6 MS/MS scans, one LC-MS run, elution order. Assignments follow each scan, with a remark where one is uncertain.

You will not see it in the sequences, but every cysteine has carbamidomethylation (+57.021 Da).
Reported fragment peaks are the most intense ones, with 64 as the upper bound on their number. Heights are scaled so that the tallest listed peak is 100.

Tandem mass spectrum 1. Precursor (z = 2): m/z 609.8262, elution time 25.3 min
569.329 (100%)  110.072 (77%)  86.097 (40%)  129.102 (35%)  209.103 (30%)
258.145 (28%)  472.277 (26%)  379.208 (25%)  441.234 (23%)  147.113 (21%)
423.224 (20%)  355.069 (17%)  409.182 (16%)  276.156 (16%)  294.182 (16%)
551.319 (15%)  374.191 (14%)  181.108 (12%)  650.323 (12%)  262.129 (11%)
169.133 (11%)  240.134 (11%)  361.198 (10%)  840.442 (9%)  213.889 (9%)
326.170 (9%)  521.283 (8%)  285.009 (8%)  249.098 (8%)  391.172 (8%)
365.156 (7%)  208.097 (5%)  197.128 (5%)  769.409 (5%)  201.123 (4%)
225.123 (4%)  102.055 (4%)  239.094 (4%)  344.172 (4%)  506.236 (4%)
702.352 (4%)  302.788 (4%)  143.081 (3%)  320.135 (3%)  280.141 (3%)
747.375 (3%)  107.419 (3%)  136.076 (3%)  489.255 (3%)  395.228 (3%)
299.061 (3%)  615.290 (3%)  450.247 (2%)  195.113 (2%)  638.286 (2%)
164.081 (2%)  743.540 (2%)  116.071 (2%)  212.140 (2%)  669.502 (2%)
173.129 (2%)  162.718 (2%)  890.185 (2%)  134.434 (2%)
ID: LQHAAEPPVEK
How sure: confident
Theoretical neutral mass: 1217.6404 Da
Protein: High mobility group protein 1 (HMO1, Q03973)
Organism: Saccharomyces cerevisiae
Assignments:
86.097,immonium L/I
102.055,immonium E
110.072,immonium H
129.102,y1-H2O
143.081,int AA
147.113,y1
169.133,int PV-CO
181.108,int HA-CO
195.113,int PP
197.128,int PV
209.103,int HA
225.123,b2-NH3
258.145,y2-H2O
276.156,y2
280.141,int HAA
294.182,int PPV
326.170,int PVE
361.198,b3-H2O
374.191,b7++
379.208,b3
409.182,int HAAE
423.224,int EPPV
450.247,b4
472.277,y4
489.255,y9++
521.283,b5
551.319,y5-H2O
569.329,y5
650.323,b6
747.375,b7
769.409,y7
840.442,y8

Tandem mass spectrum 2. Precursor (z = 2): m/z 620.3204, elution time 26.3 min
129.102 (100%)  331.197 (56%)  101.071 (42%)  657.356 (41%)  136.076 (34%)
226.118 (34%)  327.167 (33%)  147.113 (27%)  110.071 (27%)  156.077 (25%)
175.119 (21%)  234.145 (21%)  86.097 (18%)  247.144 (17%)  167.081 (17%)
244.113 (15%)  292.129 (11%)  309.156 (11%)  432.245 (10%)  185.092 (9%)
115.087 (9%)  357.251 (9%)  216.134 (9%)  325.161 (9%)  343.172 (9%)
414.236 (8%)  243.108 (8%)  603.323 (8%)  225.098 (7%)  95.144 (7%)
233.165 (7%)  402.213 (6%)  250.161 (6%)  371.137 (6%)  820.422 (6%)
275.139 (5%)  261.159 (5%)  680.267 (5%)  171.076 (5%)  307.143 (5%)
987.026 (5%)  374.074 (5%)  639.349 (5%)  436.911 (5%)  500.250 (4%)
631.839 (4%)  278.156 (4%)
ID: KYQYPQTPSK
How sure: confident
Theoretical neutral mass: 1238.6295 Da
Protein: Congo red hypersensitive protein 2 (UTR2, P32623)
Organism: Saccharomyces cerevisiae
Assignments:
101.071,immonium Q
129.102,y1-H2O
136.076,immonium Y
147.113,y1
216.134,y2-H2O
234.145,y2
275.139,b2-NH3
309.156,int PQT-H2O
327.167,int PQT
331.197,y3
402.213,b3-H2O
414.236,y4-H2O
432.245,y4
639.349,y6-H2O
657.356,y6
820.422,y7

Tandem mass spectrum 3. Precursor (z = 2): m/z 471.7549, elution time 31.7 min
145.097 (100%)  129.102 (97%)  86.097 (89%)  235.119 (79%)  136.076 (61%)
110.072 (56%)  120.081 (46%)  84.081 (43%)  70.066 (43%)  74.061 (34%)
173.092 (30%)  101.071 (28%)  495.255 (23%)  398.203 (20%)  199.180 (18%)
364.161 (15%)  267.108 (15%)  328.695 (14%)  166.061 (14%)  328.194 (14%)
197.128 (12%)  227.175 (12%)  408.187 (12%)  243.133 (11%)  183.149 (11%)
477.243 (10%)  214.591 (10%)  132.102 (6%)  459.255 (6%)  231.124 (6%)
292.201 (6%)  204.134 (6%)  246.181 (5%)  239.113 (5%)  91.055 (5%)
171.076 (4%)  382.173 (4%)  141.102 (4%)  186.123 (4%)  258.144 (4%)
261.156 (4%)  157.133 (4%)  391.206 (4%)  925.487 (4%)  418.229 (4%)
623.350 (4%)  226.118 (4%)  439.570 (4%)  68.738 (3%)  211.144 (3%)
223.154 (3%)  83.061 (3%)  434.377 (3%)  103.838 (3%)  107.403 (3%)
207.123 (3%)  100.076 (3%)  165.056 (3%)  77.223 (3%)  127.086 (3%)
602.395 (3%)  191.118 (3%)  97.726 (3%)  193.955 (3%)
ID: TAFKPHEL
How sure: tentative
Assignments:
70.066,immonium P
74.061,a1
84.081,immonium K-NH3
86.097,immonium L/I
110.072,immonium H
120.081,immonium F
132.102,y1
145.097,a2
173.092,b2
207.123,int PH-CO
235.119,int PH
239.113,int HE-CO
243.133,y2-H2O
267.108,int HE
364.161,int PHE
398.203,y3
477.243,y4-H2O
495.255,y4
623.350,y5

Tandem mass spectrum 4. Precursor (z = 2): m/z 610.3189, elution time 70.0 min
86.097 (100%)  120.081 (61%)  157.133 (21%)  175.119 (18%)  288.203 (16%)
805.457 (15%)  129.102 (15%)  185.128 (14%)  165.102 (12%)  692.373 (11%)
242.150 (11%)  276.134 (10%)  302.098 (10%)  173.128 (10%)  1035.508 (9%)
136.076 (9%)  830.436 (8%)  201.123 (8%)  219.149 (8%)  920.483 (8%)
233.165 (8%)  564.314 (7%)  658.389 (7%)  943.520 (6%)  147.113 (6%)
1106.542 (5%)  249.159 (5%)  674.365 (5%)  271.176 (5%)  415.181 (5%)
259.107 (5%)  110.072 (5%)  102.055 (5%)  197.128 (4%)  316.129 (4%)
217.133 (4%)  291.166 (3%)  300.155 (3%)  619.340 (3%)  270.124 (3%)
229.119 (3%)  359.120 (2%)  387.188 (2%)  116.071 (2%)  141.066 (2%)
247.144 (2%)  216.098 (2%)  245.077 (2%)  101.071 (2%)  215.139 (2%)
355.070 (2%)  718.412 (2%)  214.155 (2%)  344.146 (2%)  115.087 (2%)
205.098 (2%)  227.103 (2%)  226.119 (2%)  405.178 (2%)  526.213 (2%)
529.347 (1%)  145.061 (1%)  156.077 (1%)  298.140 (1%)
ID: IADDIQFELR
How sure: confident
Theoretical neutral mass: 1218.6245 Da
Protein: Dolichyl-diphosphooligosaccharide--protein glycosyltransferase subunit WBP1 (WBP1, P33767)
Organism: Saccharomyces cerevisiae
Assignments:
86.097,immonium L/I
101.071,immonium Q
102.055,immonium E
120.081,immonium F
157.133,a2
175.119,y1
185.128,b2
201.123,int DI-CO
214.155,int IQ-CO
229.119,int DI
242.150,int IQ
271.176,y2-NH3
276.134,int QF
288.203,y2
300.155,b3
302.098,int ADD
344.146,int DDI
387.188,a4
405.178,int QFE
415.181,b4
564.314,y4
674.365,y5-H2O
692.373,y5
805.457,y6
920.483,y7
1035.508,y8
1106.542,y9

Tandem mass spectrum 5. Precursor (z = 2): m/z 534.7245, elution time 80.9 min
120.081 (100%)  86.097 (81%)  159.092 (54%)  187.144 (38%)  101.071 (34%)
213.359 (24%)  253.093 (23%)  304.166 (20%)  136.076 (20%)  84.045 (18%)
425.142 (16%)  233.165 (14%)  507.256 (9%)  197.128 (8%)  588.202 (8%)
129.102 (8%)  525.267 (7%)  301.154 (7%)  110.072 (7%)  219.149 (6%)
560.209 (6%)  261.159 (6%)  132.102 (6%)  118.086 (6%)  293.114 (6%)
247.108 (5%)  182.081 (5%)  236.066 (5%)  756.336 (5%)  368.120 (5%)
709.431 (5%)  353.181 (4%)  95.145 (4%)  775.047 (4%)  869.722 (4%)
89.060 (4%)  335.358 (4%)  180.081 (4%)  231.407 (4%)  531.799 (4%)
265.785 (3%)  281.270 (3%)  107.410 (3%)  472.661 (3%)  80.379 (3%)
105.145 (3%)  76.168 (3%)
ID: DHDGYYWI
How sure: leaning
Assignments:
86.097,immonium L/I
110.072,immonium H
132.102,y1
136.076,immonium Y
159.092,immonium W
253.093,b2
368.120,b3
425.142,b4
560.209,a5
588.202,b5

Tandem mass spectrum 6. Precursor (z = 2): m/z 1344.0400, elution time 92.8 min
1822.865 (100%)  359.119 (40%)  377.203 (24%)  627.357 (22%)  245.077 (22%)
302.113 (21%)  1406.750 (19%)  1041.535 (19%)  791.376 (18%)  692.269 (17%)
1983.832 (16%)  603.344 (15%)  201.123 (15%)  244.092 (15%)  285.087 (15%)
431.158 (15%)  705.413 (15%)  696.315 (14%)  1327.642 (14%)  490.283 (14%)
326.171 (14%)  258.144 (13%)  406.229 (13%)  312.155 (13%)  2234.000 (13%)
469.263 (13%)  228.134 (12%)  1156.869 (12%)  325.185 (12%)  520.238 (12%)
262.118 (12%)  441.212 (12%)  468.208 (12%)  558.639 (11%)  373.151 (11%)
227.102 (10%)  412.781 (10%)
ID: WDENFLDVGDDDENDDEGDLTEK picked at isotope +2
How sure: fairly confident
Theoretical neutral mass: 2684.0522 Da
Protein: Nonsense-mediated mRNA decay protein 5 (NMD5, P46970)
Organism: Saccharomyces cerevisiae
Assignments:
258.144,y2-H2O
302.113,b2
377.203,y3
431.158,b3
490.283,y4
692.269,b5
791.376,y7

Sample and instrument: Derived from Saccharomyces cerevisiae. Baker's yeast strains (wild type, RPN4 deletion, and reduced-proteasome PRE1 promoter mutant) were exposed briefly to ethanol. The proteomes were compared to see how the ubiquitin-proteasome system and Rpn4 shape the ethanol stress response. Sample conditions: medium: YPD. Cleaved with trypsin. Data were collected on Q Exactive HF.